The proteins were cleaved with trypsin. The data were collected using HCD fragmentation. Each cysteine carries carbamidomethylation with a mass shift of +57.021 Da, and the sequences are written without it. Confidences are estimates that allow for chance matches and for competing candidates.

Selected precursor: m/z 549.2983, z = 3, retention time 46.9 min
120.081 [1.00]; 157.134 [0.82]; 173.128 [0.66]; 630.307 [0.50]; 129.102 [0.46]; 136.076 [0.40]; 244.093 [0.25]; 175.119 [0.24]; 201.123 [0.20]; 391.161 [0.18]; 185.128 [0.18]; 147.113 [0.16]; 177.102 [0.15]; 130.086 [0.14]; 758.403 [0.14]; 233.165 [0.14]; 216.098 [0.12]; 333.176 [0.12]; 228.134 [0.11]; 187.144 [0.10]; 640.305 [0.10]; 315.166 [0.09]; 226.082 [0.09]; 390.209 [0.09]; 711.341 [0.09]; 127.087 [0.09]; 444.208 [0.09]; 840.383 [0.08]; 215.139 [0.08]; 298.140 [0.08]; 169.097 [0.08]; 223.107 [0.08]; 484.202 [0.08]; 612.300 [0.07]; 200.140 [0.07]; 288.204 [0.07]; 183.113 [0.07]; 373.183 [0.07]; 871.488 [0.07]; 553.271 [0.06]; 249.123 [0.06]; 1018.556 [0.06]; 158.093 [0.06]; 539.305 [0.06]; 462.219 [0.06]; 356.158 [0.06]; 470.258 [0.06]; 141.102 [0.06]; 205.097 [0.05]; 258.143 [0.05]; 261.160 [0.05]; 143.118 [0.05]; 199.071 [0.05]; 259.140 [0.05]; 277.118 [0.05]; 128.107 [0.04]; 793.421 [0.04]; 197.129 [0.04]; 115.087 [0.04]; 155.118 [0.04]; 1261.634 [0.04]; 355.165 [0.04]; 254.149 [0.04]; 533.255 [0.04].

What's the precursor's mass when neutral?
In daltons, 1644.873, from (m/z − 1.00728) × 3.

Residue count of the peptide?
The peptide has 15 residues.

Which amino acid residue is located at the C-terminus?
Lysine, written K.

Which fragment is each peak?
| m/z | ion |
|---|---|
| 147.113 | y1 |
| 333.176 | y3 |
| 462.219 | y4 |
| 533.255 | y5 |
| 630.307 | y6 |
| 758.403 | y7 |
| 871.488 | y8 |
| 1018.556 | y9 |
| 1261.634 | y11 |
| 185.128 | b2 |
| 129.102 | y1-H2O |
| 130.086 | y1-NH3 |
| 258.143 | y2-H2O |
| 315.166 | y3-H2O |
| 444.208 | y4-H2O |
| 612.300 | y6-H2O |
| 254.149 | b3-H2O |
| 157.134 | a2 |
| 141.102 | internal PA-CO |
| 169.097 | internal PA |
| 173.128 | internal LS-CO |
| 183.113 | internal LS-H2O |
| 200.140 | internal IN-CO |
| 201.123 | internal LS |
| 216.098 | internal NE-CO |
| 226.082 | internal NE-H2O |
| 228.134 | internal IN |
| 233.165 | internal FL-CO |
| 244.093 | internal NE |
| 249.123 | internal EF-CO |
| 261.160 | internal FL |
| 277.118 | internal EF |
| 298.140 | internal PAE |
| 391.161 | internal NEF |
| 484.202 | internal PAEGE |
| 120.081 | F immonium |

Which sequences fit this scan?
ALSINEFLKPAEGEK, 99%

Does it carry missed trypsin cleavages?
The peptide contains none.

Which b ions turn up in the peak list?
b2.

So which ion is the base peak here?
m/z 120.081 is labelled F immonium, which refers to the immonium ion of phenylalanine.